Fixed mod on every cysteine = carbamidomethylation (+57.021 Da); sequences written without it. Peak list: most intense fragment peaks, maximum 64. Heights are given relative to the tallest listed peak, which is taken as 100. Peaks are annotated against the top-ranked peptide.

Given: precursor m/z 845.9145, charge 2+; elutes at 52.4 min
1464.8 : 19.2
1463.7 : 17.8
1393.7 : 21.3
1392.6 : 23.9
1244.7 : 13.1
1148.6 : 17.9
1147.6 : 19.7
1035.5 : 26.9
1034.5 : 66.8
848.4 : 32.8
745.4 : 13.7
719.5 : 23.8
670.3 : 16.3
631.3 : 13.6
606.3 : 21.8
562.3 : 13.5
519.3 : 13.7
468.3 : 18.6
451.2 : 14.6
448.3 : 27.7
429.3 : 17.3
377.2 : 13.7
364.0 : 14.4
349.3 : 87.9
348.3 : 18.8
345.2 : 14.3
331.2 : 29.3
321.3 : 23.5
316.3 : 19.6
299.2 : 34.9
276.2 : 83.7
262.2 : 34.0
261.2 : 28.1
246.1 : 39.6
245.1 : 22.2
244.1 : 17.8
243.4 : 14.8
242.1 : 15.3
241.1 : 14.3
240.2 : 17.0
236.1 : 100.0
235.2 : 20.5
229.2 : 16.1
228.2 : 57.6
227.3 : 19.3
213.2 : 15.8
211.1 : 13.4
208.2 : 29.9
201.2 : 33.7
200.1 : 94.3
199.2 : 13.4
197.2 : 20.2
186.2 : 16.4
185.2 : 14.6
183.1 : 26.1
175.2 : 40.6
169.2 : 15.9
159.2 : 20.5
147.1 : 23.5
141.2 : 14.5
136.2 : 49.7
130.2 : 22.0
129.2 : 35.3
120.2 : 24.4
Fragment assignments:
ion	m/z
y1 +R	175.2
y2 +T	276.2
y4 +QD	519.3
y5 +S	606.3
y6 +L	719.5
y7 +E	848.4
y8 +W	1034.5
y9 +I	1147.6
y12 +GGM	1392.6
y13 +A	1463.7
b2 +NL	228.2
b3 +A	299.2
b2-NH3	211.1
a2	200.1
immonium W	159.2
y8 iso1	1035.5
y9 iso1	1148.6
y12 iso1	1393.7
y13 iso1	1464.8
Rank 1: NLAGGMIWELSQDTR
Match confidence: 0.99
PTMs: none
Chemical formula: C72H115N21O24S
Precursor mass error: -0.0 ppm
Share of listed intensity explained: 37%
Backbone bonds with an ion: 10 of 14
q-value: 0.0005

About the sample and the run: Species of origin: Flavobacterium sp. 316. Conditions of this sample: strain: DSM2064 (UW101); treatment: phosphate replete; dose: 1.4 mM KH2PO4; medium: Minimal A medium with glucose. The enzyme used for digestion was trypsin. The spectra were recorded on Orbitrap Fusion ETD. Fragments were measured at unit resolution, so match them within 0.5 m/z.